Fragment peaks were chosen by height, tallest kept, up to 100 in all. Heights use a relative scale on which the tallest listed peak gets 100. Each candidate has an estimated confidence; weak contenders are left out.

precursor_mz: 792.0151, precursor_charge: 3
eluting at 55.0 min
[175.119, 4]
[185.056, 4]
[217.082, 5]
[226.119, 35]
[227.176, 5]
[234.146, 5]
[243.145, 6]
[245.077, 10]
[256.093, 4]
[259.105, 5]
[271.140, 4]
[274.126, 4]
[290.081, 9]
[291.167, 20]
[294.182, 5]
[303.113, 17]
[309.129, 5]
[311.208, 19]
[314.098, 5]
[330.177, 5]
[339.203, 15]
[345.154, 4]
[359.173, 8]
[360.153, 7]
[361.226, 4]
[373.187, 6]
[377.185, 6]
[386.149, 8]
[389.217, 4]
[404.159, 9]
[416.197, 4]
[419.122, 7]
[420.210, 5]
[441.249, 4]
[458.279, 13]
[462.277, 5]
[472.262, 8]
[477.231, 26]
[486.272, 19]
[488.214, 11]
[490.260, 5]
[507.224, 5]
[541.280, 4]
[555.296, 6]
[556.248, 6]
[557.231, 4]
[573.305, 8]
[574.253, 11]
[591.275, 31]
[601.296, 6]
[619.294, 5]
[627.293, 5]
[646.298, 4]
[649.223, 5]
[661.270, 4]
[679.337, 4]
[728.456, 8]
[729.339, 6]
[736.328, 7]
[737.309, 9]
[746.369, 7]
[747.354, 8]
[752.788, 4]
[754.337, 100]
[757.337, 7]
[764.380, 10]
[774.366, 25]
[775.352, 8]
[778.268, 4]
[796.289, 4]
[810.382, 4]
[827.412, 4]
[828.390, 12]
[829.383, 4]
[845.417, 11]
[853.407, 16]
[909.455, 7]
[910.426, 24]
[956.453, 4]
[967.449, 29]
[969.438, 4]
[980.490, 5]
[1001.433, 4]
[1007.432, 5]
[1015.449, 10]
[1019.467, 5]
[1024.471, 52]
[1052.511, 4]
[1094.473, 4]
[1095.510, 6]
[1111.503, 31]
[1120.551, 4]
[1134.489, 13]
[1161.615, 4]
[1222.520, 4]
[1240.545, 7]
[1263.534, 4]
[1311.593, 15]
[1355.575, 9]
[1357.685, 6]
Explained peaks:
217.082	ES internal
226.119	b3
234.146	y2
245.077	DE internal
259.105	SGGG internal
271.140	GGGV internal
290.081	C(pam)D internal
291.167	y3
311.208	a4
339.203	b4
360.153	SSNA internal
377.185	VYN internal
419.122	C(pam)DE internal
420.210	y4
458.279	a5
477.231	y5
486.272	b5
555.296	b6-H2O
573.305	b6
574.253	y6-NH3
591.275	y6
736.328	y7-H2O
737.309	y7-NH3
754.337	y7
827.412	b9-H2O
828.390	b9-NH3
845.417	b9
853.407	y8
910.426	y9
967.449	y10
1019.467	b10
1024.471	y11
1094.473	y12-NH3
1111.503	y12
1134.489	b11
1240.545	y13
1263.534	b12
1355.575	y14
Peptide call: GPALFSSNAC(pam)DESGGGVYNGEGSK
Confidence: favoured, 75%
Not ruled out: something unlisted [outside chance, 25%]
Observed mass: 2373.023 Da

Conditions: The sample was prepared from Ectocarpus siliculosus. The sample was digested using trypsin. Acquired on Q Exactive HF-X with HCD.